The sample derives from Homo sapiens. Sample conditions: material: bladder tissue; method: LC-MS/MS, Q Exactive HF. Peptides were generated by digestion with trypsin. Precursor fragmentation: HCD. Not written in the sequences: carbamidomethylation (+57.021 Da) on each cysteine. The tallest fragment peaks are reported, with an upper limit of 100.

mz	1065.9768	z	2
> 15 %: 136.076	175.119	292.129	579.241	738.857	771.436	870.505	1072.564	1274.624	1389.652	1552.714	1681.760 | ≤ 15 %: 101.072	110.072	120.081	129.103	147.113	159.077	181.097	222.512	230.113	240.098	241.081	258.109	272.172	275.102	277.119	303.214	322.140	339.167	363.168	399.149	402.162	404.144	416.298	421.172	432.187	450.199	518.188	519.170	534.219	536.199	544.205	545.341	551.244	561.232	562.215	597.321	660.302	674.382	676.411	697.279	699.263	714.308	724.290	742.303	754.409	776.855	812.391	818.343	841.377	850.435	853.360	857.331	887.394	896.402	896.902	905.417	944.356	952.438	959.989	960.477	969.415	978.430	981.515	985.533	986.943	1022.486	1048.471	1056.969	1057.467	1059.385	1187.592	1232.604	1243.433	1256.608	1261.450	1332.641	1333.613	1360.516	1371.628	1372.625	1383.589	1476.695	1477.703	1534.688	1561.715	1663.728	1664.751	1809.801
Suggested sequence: SAYQEYDSDSDVPEELKR (prob. 99%)
Molecular formula: C90H135N23O37 | Error: +0.1 ppm | Bonds covered: 16 of 17 | Source protein: Syndetin (VPS50, Q96JG6)
Peaks accounted for:
ion	m/z
y6+	771.436
imm Y	136.076
y7+	870.505
int. YQ	292.129
y12+	1389.652
y11+	1274.624
y13+	1552.714
y9+	1072.564
y1+	175.119
b5+	579.241
y14+	1681.760
int. YQE	421.172
y10+	1187.592
b3+	322.140
b4+	450.199
y3+	416.298
y16++	986.943
int. QE	258.109
precursor-NH3++	1057.467
y15-NH3++	896.902
y4+	545.341
y8+	985.533
b5-H2O+	561.232
y15++	905.417
precursor-H2O++	1056.969
b6+	742.303
b7+	857.331
b11+	1261.450
b5-NH3+	562.215
y2+	303.214
int. QEYD	536.199
imm Q	101.072
y15-H2O++	896.402
b2+	159.077
int. AYQ	363.168
b12+	1360.516
a5+	551.244
y6-NH3+	754.409
int. PEELK	597.321
int. QE-CO	230.113
y14++	841.377
y13++	776.855
b9+	1059.385
y12-NH3+	1372.625
int. QE-H2O	240.098
y5+	674.382
b4-H2O+	432.187
y16-NH3++	978.430
b6-H2O+	724.290
b11-H2O+	1243.433
y12-H2O+	1371.628
y15+	1809.801
b8+	944.356
a6+	714.308
y11-H2O+	1256.608